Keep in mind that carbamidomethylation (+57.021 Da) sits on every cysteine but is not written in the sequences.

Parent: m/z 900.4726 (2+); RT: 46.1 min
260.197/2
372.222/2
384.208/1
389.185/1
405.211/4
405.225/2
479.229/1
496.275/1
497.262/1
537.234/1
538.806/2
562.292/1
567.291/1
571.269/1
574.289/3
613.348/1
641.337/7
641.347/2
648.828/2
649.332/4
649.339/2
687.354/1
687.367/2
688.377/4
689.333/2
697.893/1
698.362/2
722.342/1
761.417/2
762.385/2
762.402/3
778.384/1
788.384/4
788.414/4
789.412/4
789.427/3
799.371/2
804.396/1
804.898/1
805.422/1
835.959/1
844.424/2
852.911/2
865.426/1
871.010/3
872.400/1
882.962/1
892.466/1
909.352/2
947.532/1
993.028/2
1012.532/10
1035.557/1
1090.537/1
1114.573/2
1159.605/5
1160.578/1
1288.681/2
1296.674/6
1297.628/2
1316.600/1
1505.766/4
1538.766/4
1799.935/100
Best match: IYQVHFPIDISN[Deamidated]QPK, low or IYQVHFPIDISNQ[Deamidated]PK, very low
The doubt is over which residue is modified.
Neutral mass: 1798.931 Da
Matched peaks for the leading candidate: 372.22 y3, 574.29 y5, 687.37 y6, 1012.53 y9, 1159.61 y10, 1296.67 y11, 648.83 y11^2+, 698.36 y12^2+, 762.40 y13^2+, 405.21 b3, 641.34 b5, 788.41 b6, 1505.77 y13-H2O, 1538.77 b13-H2O, 613.35 a5, 1799.94 prec

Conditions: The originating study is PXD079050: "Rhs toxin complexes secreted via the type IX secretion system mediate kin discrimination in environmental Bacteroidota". The specimen is from Chryseobacterium nematophagum. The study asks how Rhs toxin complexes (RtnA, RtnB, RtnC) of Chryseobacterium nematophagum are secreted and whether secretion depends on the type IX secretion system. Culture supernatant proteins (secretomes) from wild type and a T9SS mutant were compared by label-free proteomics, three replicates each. Recorded for this sample: material: culture supernatant (secreted proteins); genotype: wild type; time: overnight culture; extract: TCA precipitation. Digestion: trypsin. Source instrument: timsTOF HT.